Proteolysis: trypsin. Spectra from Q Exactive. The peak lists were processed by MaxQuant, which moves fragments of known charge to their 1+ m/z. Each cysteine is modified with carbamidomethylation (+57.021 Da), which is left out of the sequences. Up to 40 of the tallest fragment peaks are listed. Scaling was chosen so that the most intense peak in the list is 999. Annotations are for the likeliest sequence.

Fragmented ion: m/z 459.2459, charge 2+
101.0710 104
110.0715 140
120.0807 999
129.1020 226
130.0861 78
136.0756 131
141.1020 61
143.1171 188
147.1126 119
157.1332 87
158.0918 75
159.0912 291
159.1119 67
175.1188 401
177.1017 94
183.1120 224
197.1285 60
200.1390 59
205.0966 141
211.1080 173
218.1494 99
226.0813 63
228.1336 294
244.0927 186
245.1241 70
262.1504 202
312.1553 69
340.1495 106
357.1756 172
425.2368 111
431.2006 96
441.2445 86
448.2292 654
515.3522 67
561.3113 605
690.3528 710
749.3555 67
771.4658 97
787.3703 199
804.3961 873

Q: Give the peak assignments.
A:
158.0918,y1-17
159.0912,imm W
175.1188,y1
200.1390,a2
211.1080,b2-17
226.0813,internal NE-18
228.1336,b2
244.0927,internal NE
245.1241,y2-17
262.1504,y2
340.1495,b3-17
357.1756,b3
431.2006,y3-17
448.2292,y3
561.3113,y4
690.3528,y5
787.3703,y6-17
804.3961,y6

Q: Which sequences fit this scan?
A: LNELWSR (0.99)

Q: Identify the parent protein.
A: FG-nucleoporin (DASC09_044610, A0AAV5QQW6, Saccharomycopsis crataegensis), residues 504 to 510.

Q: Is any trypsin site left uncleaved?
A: Missed cleavages: none.